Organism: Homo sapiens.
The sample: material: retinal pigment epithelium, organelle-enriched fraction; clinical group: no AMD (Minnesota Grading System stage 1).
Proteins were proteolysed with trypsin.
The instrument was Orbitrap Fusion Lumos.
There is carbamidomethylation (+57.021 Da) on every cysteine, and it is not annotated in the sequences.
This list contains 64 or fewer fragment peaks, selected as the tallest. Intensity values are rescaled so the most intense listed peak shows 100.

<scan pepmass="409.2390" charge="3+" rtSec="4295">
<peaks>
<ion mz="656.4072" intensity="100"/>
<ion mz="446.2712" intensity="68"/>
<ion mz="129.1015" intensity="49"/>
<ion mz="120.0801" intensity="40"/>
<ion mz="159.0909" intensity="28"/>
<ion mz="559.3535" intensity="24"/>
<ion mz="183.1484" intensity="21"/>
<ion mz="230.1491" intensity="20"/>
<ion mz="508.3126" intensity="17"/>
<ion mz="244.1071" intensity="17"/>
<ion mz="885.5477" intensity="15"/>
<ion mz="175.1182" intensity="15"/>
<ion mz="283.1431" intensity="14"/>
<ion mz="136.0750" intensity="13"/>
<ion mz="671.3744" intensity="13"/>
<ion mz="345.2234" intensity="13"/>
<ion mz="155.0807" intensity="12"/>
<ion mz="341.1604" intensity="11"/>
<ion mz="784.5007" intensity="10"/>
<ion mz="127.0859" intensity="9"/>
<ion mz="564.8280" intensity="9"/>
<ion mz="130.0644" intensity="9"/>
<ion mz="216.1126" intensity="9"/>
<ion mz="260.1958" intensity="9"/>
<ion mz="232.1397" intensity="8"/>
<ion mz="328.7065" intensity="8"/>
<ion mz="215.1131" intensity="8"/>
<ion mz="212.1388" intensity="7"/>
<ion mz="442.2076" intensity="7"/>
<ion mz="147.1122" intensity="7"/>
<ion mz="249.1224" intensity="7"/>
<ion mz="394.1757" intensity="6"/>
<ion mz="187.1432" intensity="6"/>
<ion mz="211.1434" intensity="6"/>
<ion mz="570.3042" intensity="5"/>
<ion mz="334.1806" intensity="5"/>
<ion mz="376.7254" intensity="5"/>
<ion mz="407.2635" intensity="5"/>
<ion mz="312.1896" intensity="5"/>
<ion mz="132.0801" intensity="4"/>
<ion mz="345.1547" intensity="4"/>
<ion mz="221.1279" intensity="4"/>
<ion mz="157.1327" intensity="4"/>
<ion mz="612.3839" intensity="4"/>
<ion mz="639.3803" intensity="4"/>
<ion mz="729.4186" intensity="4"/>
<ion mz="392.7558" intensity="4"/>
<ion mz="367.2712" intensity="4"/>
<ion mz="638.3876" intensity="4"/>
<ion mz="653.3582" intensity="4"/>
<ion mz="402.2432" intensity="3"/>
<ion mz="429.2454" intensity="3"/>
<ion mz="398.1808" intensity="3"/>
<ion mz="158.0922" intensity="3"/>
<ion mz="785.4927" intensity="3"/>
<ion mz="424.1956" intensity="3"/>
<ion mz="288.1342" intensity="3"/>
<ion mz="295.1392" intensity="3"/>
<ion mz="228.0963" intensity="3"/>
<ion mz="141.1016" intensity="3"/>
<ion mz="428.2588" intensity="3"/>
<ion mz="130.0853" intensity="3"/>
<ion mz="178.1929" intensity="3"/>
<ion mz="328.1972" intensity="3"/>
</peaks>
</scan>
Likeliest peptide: PGWTKPITIGR (99%)
Modifications: none
Chemical formula: C57H92N16O14
Calculated mass: 1224.6979 Da
Backbone bonds with an ion: 10 of 10
Protein: Isocitrate dehydrogenase [NADP], mitochondrial (IDH2, P48735)
Protein's organism: Homo sapiens
Observed mass: 1224.695 Da
Specificity: one end was not made by the enzyme
Residues whose order the peaks leave open: none
Interpreted peaks: 127.0859 (a2); 155.0807 (b2); 158.0922 (y1-NH3); 159.0909 (immonium W); 175.1182 (y1); 183.1484 (internal-PI-CO); 211.1434 (internal-PI); 212.1388 (internal-TK-H2O); 215.1131 (y2-NH3); 216.1126 (internal-GW-CO); 230.1491 (internal-TK); 232.1397 (y2); 244.1071 (internal-GW); 288.1342 (internal-WT); 312.1896 (internal-PIT); 328.1972 (y3-NH3); 328.7065 (y6(2+)); 334.1806 (b6(2+)); 341.1604 (b3); 345.1547 (internal-GWT); 345.2234 (y3); 392.7558 (y7(2+)); 424.1956 (b4-H2O); 428.2588 (y4-H2O); 429.2454 (y4-NH3); 442.2076 (b4); 446.2712 (y4); 559.3535 (y5); 564.8280 (y10(2+)); 570.3042 (b5); 639.3803 (y6-NH3); 656.4072 (y6); 784.5007 (y7); 885.5477 (y8)